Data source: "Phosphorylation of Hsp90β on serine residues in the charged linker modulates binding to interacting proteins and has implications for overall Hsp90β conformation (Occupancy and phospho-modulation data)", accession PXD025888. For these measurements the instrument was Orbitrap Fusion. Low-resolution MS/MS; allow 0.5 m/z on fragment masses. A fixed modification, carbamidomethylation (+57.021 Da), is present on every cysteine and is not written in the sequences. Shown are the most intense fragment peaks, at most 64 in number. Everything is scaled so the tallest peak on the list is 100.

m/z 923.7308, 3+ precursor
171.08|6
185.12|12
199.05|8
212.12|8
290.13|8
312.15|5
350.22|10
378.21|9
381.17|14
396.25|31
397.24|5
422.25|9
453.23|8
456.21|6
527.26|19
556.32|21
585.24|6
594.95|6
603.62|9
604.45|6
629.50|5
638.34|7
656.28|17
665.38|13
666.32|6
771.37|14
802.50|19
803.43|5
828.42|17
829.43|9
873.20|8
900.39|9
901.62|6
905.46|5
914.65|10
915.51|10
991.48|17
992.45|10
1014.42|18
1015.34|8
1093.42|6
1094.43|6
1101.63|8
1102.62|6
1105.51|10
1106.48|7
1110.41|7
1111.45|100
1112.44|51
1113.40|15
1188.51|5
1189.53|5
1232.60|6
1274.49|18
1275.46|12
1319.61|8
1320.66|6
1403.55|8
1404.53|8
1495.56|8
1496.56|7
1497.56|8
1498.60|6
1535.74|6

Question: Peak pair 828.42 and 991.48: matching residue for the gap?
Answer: The gap equals 163.06 and corresponds to tyrosine (Y), which has a residue mass of 163.06.

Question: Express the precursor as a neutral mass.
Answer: Neutral mass: 2768.171 Da; formula: (m/z − 1.00728) × 3.

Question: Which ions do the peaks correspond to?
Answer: [(185.12, "y1"), (350.22, "b3"), (378.21, "y3-H2O"), (396.25, "y3"), (397.24, "y3 M+1"), (527.26, "y4"), (556.32, "y9++"), (638.34, "y5-H2O"), (656.28, "y5"), (665.38, "b6"), (666.32, "b6 M+1"), (771.37, "y6"), (828.42, "b7"), (829.43, "b7 M+1"), (900.39, "y7"), (991.48, "b8"), (992.45, "b8 M+1"), (1014.42, "y8"), (1015.34, "y8 M+1"), (1093.42, "y9-H2O"), (1094.43, "y9-NH3"), (1105.51, "b9"), (1106.48, "b9 M+1"), (1110.41, "y17++"), (1111.45, "y9"), (1112.44, "y9 M+1"), (1188.51, "b10-H2O"), (1189.53, "b10-NH3"), (1274.49, "y10"), (1275.46, "y10 M+1"), (1319.61, "y21-H2O++"), (1403.55, "y11"), (1404.53, "y11 M+1"), (1495.56, "b12"), (1496.56, "b12 M+1")]

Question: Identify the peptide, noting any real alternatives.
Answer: IVHSLDYYNTCEYPNEDEMPNR[+10.0083]
Conf.: almost certain
Could also be: none